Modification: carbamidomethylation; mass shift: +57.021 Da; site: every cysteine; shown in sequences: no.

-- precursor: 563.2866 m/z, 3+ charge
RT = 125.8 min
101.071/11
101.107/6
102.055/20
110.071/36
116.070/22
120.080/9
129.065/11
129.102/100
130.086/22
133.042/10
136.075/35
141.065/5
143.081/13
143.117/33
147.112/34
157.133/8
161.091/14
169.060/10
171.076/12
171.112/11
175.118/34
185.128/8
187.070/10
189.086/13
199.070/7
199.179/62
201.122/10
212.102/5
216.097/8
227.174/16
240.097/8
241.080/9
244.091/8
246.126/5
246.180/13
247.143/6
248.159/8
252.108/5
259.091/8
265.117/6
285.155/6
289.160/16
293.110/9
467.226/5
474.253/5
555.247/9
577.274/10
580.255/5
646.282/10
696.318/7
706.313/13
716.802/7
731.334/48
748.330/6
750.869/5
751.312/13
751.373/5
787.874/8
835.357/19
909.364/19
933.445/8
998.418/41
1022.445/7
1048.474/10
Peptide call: IIAVNEN[Deamidated]GKDEEEVK (almost certain, 98%)
PTMs: deamidation on N7
Chemical formula: C71H118N18O29
Calculated mass: 1686.8312 Da
Error: +4.0 ppm
Matched intensity: 39%
Taxon: Brugia malayi
Measured neutral mass: 1686.838 Da
Order not shown by the fragments: A3-V4, N5-E6, G8-K9, D10-E13
Peak labels:
| m/z | ion |
|---|---|
| 101.107 | imm. K |
| 102.055 | imm. E |
| 129.102 | y1-18 |
| 130.086 | y1-17 |
| 147.112 | y1 |
| 199.179 | a2 |
| 227.174 | b2 |
| 246.180 | y2 |
| 285.155 | int(AVN) |
| 467.226 | y8^2+ |
| 580.255 | y10-18^2+ |
| 646.282 | y11^2+ |
| 731.334 | y13^2+ |
| 748.330 | y6 |
| 787.874 | y14^2+ |
| 933.445 | y8 |
| 1048.474 | y9 |

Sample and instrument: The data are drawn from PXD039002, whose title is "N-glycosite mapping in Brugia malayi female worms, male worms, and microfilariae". Source organism: Brugia malayi. Sample details: material: whole worms; time: adult male; treatment: PNGase F deglycosylation in 18O water; extract: total tryptic peptides (no enrichment). The proteins had been digested by trypsin. Analysis was carried out on Q Exactive.